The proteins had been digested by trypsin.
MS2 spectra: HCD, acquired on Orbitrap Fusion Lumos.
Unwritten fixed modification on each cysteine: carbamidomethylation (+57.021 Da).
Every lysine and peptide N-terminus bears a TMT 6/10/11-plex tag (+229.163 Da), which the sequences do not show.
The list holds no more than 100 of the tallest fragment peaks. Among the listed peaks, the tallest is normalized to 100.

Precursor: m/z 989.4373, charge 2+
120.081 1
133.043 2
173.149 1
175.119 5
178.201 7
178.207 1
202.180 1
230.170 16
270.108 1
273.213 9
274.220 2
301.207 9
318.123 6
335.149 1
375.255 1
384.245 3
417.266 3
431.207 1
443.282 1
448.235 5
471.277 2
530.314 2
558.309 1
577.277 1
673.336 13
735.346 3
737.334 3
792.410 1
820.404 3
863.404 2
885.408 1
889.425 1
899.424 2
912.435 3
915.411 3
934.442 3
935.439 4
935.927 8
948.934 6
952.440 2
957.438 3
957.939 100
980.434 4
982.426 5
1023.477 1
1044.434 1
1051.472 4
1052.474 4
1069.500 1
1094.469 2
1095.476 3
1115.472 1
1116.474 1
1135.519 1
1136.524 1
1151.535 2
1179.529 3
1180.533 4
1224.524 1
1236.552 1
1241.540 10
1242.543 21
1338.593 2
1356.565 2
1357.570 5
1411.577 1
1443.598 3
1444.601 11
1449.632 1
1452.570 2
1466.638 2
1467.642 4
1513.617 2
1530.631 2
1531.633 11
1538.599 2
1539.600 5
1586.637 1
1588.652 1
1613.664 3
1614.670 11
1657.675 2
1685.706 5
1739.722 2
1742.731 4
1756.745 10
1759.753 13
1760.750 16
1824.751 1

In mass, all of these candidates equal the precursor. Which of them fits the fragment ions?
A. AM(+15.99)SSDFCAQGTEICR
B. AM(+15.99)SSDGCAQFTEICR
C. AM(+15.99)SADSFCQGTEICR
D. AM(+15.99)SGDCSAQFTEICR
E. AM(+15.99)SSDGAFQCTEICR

Candidate A. Matched b and y ions by option: 15 for A, 10 for B, 10 for C, 7 for D and 10 for E.

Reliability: high, 99%
Annotation: 175.119 y1, 335.149 y2, 577.277 y4, 735.346 y6, 863.404 y7, 934.442 y8, 1094.469 y9, 1241.540 y10, 1356.565 y11, 1443.598 y12, 301.207 b1, 737.334 b5, 1044.434 b7, 1115.472 b8, 1530.631 b12, 318.123 y2-NH3, 431.207 y3-NH3, 1224.524 y10-NH3, 1613.664 y14-CH4SO, 384.245 b2-CH4SO, 471.277 b3-CH4SO, 558.309 b4-CH4SO, 673.336 b5-CH4SO, 820.404 b6-CH4SO, 1051.472 b8-CH4SO, 1179.529 b9-CH4SO, 1236.552 b10-CH4SO, 1466.638 b12-CH4SO, 1513.617 b12-NH3, 273.213 a1, 957.438 parent-CH4SO 2+, 980.434 parent-H2O 2+, 120.081 immonium F, 133.043 immonium C(cam), 230.170 tag ion, 1052.474 b8-CH4SO 13C, 1116.474 b8 13C